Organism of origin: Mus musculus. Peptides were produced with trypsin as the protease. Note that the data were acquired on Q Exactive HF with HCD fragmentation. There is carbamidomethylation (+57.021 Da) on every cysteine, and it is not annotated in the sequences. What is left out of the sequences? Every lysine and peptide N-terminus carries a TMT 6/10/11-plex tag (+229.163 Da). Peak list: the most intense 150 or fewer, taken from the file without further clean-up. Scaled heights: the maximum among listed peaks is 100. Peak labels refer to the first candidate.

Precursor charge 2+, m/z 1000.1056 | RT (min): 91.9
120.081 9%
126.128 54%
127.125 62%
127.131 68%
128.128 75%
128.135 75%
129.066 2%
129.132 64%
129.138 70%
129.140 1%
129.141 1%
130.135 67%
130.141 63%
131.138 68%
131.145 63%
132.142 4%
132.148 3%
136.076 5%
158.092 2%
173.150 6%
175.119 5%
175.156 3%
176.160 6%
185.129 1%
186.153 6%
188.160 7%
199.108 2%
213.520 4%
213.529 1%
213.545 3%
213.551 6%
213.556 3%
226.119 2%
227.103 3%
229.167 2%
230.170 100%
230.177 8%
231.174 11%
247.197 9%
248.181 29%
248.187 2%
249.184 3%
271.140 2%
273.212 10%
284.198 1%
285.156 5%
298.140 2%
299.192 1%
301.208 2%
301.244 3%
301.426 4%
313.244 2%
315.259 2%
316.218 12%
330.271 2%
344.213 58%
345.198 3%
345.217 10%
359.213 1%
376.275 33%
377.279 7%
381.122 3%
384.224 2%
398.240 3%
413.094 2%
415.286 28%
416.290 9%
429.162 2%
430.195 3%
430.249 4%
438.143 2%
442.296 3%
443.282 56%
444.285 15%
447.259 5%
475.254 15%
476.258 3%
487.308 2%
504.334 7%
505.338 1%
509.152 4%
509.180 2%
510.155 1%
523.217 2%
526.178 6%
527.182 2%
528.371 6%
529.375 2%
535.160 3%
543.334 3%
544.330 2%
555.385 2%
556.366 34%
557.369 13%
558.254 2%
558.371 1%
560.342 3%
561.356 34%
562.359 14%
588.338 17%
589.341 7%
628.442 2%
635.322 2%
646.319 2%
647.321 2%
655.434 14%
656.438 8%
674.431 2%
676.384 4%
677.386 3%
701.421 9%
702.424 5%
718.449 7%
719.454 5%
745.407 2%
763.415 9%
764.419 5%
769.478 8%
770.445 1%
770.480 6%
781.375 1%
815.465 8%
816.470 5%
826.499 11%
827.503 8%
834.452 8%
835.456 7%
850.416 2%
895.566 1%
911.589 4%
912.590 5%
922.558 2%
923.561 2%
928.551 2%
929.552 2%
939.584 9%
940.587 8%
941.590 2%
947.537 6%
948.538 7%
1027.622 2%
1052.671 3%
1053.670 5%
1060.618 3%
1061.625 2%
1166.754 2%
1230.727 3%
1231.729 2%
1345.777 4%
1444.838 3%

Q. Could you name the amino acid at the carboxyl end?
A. Lysine, written K.

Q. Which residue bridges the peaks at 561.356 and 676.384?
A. Subtraction gives 115.028, which matches the residue mass of aspartate (D) (115.027).

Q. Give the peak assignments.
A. 376.275 y1, 504.334 y2, 561.356 y3, 676.384 y4, 763.415 y5, 834.452 y6, 947.537 y7, 1060.618 y8, 1230.727 y10, 344.213 b1, 443.282 b2, 556.366 b3, 655.434 b4, 769.478 b5, 826.499 b6, 939.584 b7, 1052.671 b8, 487.308 y2-NH3, 544.330 y3-NH3, 745.407 y5-H2O, 770.445 y13-NH3++, 922.558 b7-NH3, 316.218 a1, 415.286 a2, 528.371 a3, 911.589 a7, 185.129 int(LA), 271.140 int(VNG), 284.198 int(GLI), 285.156 int(NGL), 384.224 int(IVNG), 398.240 int(NGLI), 230.170 whole tag, 126.128 reporter ion, 127.125 reporter ion, 127.131 reporter ion, 128.128 reporter ion, 128.135 reporter ion, 129.132 reporter ion, 129.138 reporter ion, 129.140 reporter ion, 129.141 reporter ion, 130.135 reporter ion, 130.141 reporter ion, 131.138 reporter ion, 131.145 reporter ion, 132.142 reporter ion isotope, 132.148 reporter ion isotope, 231.174 whole tag isotope, 345.217 b1 isotope, 377.279 y1 isotope, 416.290 a2 isotope, 444.285 b2 isotope, 505.338 y2 isotope, 529.375 a3 isotope, 557.369 b3 isotope, 558.371 b3 2nd isotope, 562.359 y3 isotope, 656.438 b4 isotope, 677.386 y4 isotope, 764.419 y5 isotope, 770.480 b5 isotope, 827.503 b6 isotope, 835.456 y6 isotope, 912.590 a7 isotope, 923.561 b7-NH3 isotope, 940.587 b7 isotope, 941.590 b7 2nd isotope, 948.538 y7 isotope, 1061.625 y8 isotope, 1231.729 y10 isotope

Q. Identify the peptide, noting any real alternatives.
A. NVIVNGLILASDGQK (prob. 99%)

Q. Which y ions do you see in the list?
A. y1, y2, y3, y4, y5, y6, y7, y8 and y10.